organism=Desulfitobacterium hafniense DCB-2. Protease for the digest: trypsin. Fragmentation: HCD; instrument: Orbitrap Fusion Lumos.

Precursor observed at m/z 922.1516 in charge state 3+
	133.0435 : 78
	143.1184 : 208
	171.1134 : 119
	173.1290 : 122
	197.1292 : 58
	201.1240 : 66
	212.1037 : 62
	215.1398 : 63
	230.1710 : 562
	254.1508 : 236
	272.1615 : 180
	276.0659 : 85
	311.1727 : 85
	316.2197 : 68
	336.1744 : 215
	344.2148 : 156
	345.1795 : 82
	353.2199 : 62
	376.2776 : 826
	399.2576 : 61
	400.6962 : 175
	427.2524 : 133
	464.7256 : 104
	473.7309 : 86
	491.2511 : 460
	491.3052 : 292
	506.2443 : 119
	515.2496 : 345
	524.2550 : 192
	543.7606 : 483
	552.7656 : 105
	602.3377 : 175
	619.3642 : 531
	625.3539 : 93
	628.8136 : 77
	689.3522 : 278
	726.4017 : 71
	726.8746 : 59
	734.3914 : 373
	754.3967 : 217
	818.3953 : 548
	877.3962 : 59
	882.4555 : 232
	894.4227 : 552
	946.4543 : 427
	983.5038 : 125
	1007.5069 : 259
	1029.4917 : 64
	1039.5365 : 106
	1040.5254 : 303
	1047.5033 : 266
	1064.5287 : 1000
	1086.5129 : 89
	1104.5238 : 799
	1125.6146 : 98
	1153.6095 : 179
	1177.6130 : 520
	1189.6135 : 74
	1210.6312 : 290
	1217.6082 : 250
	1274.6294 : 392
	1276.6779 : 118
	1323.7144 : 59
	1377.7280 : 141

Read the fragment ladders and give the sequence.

Given a precursor m/z of 922.1516 and a charge of 3+, the neutral mass equals 2763.433 Da.

We read the y series from the C-terminus, starting from water plus a proton (19.018):
y1 376.2776: +357.2598 = K(+229.16)
y2 491.3052: +115.0276 = D
y3 619.3642: +128.0590 = Q
y4 734.3914: +115.0272 = D
y5 894.4227: +160.0313 = C(+57.02)
y6 1007.5069: +113.0842 = L/I
y7 1064.5287: +57.0218 = G
y8 1177.6130: +113.0843 = L/I
y9 1276.6779: +99.0649 = V
y10 1377.7280: +101.0501 = T
MH+ - last y ion: 1386.71 = an open gap

b series, read from the N-terminus, starting from a proton (1.007):
b1 344.2148: +343.2075 = N with the terminal +229.16
b2 491.2511: +147.0363 = M(+15.99)
b4 689.3522: +198.1011 = a gap consistent with P + T
b5 818.3953: +129.0431 = E
b6 946.4543: +128.0590 = Q
b7 1047.5033: +101.0490 = T
b8 1104.5238: +57.0205 = G
b9 1217.6082: +113.0844 = L/I
b10 1274.6294: +57.0212 = G

From b 1274.6294, y 1377.7280 and the neutral mass: 113.09 = L/I

What the steps support is [+229.1629]-NM[+15.9949]<198.1011>EQTGLGLTVLGLC[+57.0215]DQDK[+229.1629]; they leave the rest open. Read L as L or I.

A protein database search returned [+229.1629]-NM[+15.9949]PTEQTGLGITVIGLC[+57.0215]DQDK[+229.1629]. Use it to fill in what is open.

Gap 198.1011 -> PT (198.100)
Whole peptide: calculated 2763.419 Da, measured 2763.433.

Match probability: 0.99
Ions assigned: 376.2776 y(1) | 491.3052 y(2) | 619.3642 y(3) | 734.3914 y(4) | 894.4227 y(5) | 1007.5069 y(6) | 1064.5287 y(7) | 1177.6130 y(8) | 1276.6779 y(9) | 1377.7280 y(10) | 344.2148 b(1) | 491.2511 b(2) | 689.3522 b(4) | 818.3953 b(5) | 946.4543 b(6) | 1047.5033 b(7) | 1104.5238 b(8) | 1217.6082 b(9) | 1274.6294 b(10) | 602.3377 y(3)-NH3 | 877.3962 y(5)-NH3 | 524.2550 y(7)-NH3++ | 427.2524 b(2)-CH4SO | 625.3539 b(4)-CH4SO | 754.3967 b(5)-CH4SO | 882.4555 b(6)-CH4SO | 983.5038 b(7)-CH4SO | 1029.4917 b(7)-H2O | 1040.5254 b(8)-CH4SO | 1086.5129 b(8)-H2O | 1153.6095 b(9)-CH4SO | 1210.6312 b(10)-CH4SO | 1323.7144 b(11)-CH4SO | 316.2197 a(1) | 1189.6135 a(9) | 143.1184 internal-GL-CO | 171.1134 internal-GL | 173.1290 internal-TV-CO | 197.1292 internal-IT-H2O | 201.1240 internal-TV | 215.1398 internal-IT | 254.1508 internal-TGL-H2O | 272.1615 internal-TGL | 276.0659 internal-C[+57.0215]D | 133.0435 immonium C(cam) | 230.1710 intact tag